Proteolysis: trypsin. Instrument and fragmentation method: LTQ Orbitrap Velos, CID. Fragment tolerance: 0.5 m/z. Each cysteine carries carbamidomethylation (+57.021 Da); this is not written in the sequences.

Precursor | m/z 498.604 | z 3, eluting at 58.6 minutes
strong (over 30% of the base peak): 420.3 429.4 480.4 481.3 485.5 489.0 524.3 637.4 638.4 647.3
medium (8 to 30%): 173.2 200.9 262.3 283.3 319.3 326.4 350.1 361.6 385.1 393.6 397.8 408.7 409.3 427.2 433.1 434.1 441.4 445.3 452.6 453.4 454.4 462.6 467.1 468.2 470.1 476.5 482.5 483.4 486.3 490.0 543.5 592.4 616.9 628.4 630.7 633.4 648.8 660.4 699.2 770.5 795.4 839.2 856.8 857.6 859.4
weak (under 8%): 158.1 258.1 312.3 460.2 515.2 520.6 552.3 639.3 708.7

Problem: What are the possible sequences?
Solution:
1. TVVSQLASALDFSR - very strong

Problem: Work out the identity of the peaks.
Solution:
262.3	y2
409.3	y3
524.3	y4
637.4	y5
319.3	y5(2+)
795.4	y7
647.3	y12(2+)
515.2	b5
628.4	b6
857.6	b9
429.4	b9(2+)
543.5	b11(2+)
616.9	b12(2+)
660.4	b13(2+)
158.1	y1-NH3
420.3	b9-H2O(2+)
173.2	a2